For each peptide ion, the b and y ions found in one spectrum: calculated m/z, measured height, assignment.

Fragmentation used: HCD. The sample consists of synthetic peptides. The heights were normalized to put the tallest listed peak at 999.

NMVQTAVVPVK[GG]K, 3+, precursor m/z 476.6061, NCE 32
147.113	80	y1
246.091	100	b2
293.190	270	y4++
342.724	20	y5++
345.159	80	b3
389.251	350	y2
473.218	30	b4
488.319	150	y3
574.265	60	b5
585.372	999	y4
645.302	110	b6
684.440	130	y5
744.371	60	b7
783.509	60	y6
854.546	20	y7
955.594	40	y8

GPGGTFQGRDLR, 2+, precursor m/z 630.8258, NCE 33
155.081	26	b2
175.119	117	y1
212.103	26	b3
269.124	13	b4
288.203	999	y2
403.230	13	y3
553.789	26	y10++
602.315	13	y11++
858.422	13	b9
973.449	597	b10
1086.533	26	b11

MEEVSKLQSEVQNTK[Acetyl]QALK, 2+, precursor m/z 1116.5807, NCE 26
331.234	170	y3
390.133	549	b3
489.201	250	b4
576.233	230	b5
817.412	659	b7
828.968	250	y14++
844.489	200	y7
872.484	599	y15++
922.018	280	y16++
945.471	629	b8
972.547	320	y8
986.539	310	y17++
986.986	220	b17++
1032.503	220	b9
1071.616	490	y9
1260.614	290	b11
1287.690	999	y11
1415.749	649	y12
1528.833	709	y13

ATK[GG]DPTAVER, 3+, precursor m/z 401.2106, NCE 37
173.092	130	b2
175.119	599	y1
202.119	20	y3++
304.162	370	y2
336.687	20	y6++
403.230	519	y3
415.230	40	b3
474.267	999	y4
515.270	10	y8++
530.257	100	b4
575.315	310	y5
672.367	450	y6
787.394	60	y7

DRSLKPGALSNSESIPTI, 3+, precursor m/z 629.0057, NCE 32
132.102	110	y1
233.150	220	y2
272.135	30	b2
330.202	999	y3
359.167	20	b3
469.775	50	b9++
472.251	100	b4
513.291	30	b10++
570.312	70	b11++
600.346	220	b5
613.828	70	b12++
678.349	200	b13++
721.865	539	b14++
778.407	330	b15++
825.458	20	b8
877.458	30	b17++
938.542	40	b9
1025.574	20	b10

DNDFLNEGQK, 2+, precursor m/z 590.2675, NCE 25
147.113	110	y1
230.077	460	b2
275.171	40	y2
332.193	270	y3
345.104	689	b3
418.219	20	y7++
461.235	170	y4
475.733	20	y8++
492.173	190	b4
532.754	20	y9++
575.278	889	y5
605.257	70	b5
688.362	999	y6
719.299	10	b6
835.431	589	y7
848.342	30	b7
950.458	579	y8

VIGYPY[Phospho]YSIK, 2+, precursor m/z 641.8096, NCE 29
147.113	30	y1
213.160	290	b2
270.181	260	b3
347.229	20	y3
425.691	280	y6++
433.245	30	b4
507.223	80	y7++
510.292	50	y4
592.275	40	y9++
753.322	20	y5
850.375	999	y6
1013.438	90	y7
1070.459	989	y8
1183.543	30	y9